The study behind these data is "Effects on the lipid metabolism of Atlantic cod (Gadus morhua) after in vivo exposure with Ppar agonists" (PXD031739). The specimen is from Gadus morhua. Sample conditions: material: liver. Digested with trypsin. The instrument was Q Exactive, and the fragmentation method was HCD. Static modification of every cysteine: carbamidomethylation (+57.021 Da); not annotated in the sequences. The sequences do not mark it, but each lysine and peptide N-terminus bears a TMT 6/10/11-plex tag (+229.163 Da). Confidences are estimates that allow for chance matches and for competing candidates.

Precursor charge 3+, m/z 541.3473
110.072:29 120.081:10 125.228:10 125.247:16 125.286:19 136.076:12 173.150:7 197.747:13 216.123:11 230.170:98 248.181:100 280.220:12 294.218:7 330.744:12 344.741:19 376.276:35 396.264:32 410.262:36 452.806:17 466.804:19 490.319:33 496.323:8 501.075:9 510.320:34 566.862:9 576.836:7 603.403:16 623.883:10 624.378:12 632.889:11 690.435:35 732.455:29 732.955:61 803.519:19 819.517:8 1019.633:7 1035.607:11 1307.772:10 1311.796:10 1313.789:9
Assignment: KTMLSLNK
Reliability: 99%
Modified residues: only the fixed ones
Theoretical neutral mass: 1621.0205 Da
Cleavages seen: 7 of 7
Measured neutral mass: 1621.020 Da
Order taken from the database: none
Labelled peaks: 230.170 is intact tag, 294.218 is b1²⁺, 344.741 is b2²⁺, 376.276 is y1, 410.262 is b3²⁺, 466.804 is b4²⁺, 490.319 is y2, 510.320 is b5²⁺, 566.862 is b6²⁺, 603.403 is y3, 623.883 is b7²⁺, 690.435 is y4, 803.519 is y5, 819.517 is b3, 1019.633 is b5, 1035.607 is y7